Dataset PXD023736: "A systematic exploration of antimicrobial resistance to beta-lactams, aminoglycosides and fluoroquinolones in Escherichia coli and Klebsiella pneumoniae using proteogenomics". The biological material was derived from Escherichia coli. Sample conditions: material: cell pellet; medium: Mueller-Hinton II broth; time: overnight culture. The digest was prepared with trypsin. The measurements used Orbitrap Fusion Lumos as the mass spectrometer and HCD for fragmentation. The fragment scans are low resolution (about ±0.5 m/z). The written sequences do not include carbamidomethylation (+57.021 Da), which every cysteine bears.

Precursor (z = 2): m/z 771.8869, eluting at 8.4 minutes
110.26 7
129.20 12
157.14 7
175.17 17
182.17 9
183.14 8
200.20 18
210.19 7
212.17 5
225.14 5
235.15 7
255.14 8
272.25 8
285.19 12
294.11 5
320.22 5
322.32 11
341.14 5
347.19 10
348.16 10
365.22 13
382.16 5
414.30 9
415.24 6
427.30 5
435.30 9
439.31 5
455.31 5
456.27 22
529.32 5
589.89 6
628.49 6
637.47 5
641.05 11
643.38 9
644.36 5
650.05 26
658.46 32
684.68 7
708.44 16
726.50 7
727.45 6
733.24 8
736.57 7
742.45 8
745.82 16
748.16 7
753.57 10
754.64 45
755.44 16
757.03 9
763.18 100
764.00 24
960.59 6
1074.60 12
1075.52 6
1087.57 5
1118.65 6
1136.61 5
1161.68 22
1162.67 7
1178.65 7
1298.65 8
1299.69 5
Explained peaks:
* 175.17 = y1+
* 272.25 = y2+
* 456.27 = y4+
* 1178.65 = y10+
* 589.89 = y10++
* 658.46 = y11++
* 365.22 = b3+
* 1087.57 = b9+
* 157.14 = y1-H2O+
* 255.14 = y2-NH3+
* 341.14 = y3-H2O+
* 439.31 = y4-NH3+
* 726.50 = y6-NH3+
* 960.59 = y8-NH3+
* 1074.60 = y9-NH3+
* 1161.68 = y10-NH3+
* 1298.65 = y11-NH3+
* 210.19 = b2-H2O+
* 347.19 = b3-H2O+
* 348.16 = b3-NH3+
* 435.30 = b4-NH3+
* 200.20 = a2+
* 763.18 = p-H2O++
* 110.26 = immonium H
* 1075.52 = y9-NH3+ 13C
* 1162.67 = y10-NH3+ 13C
* 1299.69 = y11-NH3+ 13C
Peptide matches:
- QVHSNSFMRPSPR, probability 90%
Modified residues: none | Error: +4.6 ppm | Explained intensity: 50% | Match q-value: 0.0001 | From protein: Cell shape-determining protein MreB (mreB, P0A9X4) | Measured neutral mass: 1541.759 Da | Order taken from the database: Q1-V2, S4-R9, P10-S11